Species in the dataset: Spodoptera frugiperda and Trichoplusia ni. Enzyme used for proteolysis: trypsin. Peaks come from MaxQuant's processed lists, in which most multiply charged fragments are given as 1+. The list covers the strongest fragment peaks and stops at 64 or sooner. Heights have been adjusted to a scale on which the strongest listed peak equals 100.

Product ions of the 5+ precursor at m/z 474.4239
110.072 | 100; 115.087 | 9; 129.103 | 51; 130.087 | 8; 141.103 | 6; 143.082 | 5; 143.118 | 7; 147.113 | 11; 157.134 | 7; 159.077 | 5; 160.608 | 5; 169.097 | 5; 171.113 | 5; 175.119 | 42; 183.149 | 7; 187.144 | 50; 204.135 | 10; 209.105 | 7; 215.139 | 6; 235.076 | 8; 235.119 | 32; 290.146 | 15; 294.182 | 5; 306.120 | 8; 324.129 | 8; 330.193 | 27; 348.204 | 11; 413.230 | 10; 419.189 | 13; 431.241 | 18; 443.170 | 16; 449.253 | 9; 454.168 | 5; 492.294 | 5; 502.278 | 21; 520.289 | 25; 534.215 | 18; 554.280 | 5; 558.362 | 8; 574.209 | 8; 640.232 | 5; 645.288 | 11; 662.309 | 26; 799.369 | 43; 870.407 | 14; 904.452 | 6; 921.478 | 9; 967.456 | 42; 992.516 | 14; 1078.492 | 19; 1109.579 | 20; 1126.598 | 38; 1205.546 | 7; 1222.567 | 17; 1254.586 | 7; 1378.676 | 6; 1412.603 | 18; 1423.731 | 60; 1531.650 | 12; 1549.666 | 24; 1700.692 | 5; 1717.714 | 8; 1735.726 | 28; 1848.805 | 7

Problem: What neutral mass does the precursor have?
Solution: 2367.083 Da, where the mass equals 5 times (m/z − 1.00728).

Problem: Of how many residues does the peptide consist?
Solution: Its length is 21 residues.

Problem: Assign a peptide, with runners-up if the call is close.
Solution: HPITAIGEHSNDEPAHKDEDR (confidence 99%)

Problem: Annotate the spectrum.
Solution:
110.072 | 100 H immonium; 115.087 | 9 unknown; 129.103 | 51 unknown; 130.087 | 8 unknown; 141.103 | 6 int. PA-CO; 143.082 | 5 unknown; 143.118 | 7 int. IG-CO; 147.113 | 11 unknown; 157.134 | 7 unknown; 159.077 | 5 unknown; 160.608 | 5 unknown; 169.097 | 5 int. PA; 171.113 | 5 int. IG; 175.119 | 42 y1; 183.149 | 7 unknown; 187.144 | 50 int. IT-CO; 204.135 | 10 unknown; 209.105 | 7 int. AH; 215.139 | 6 int. IT; 235.076 | 8 unknown; 235.119 | 32 b2; 290.146 | 15 y2; 294.182 | 5 unknown; 306.120 | 8 int. GEH-H2O; 324.129 | 8 int. GEH; 330.193 | 27 b3-H2O; 348.204 | 11 b3; 413.230 | 10 unknown; 419.189 | 13 y3; 431.241 | 18 b4-H2O; 443.170 | 16 unknown; 449.253 | 9 b4; 454.168 | 5 int. HSND; 492.294 | 5 a5; 502.278 | 21 b5-H2O; 520.289 | 25 b5; 534.215 | 18 y4; 554.280 | 5 unknown; 558.362 | 8 unknown; 574.209 | 8 unknown; 640.232 | 5 unknown; 645.288 | 11 y5-NH3; 662.309 | 26 y5; 799.369 | 43 y6; 870.407 | 14 y7; 904.452 | 6 unknown; 921.478 | 9 unknown; 967.456 | 42 y8; 992.516 | 14 unknown; 1078.492 | 19 y9-H2O; 1109.579 | 20 unknown; 1126.598 | 38 unknown; 1205.546 | 7 unknown; 1222.567 | 17 unknown; 1254.586 | 7 b12-H2O; 1378.676 | 6 unknown; 1412.603 | 18 y12; 1423.731 | 60 unknown; 1531.650 | 12 y13-H2O; 1549.666 | 24 y13; 1700.692 | 5 unknown; 1717.714 | 8 y15-H2O; 1735.726 | 28 y15; 1848.805 | 7 y16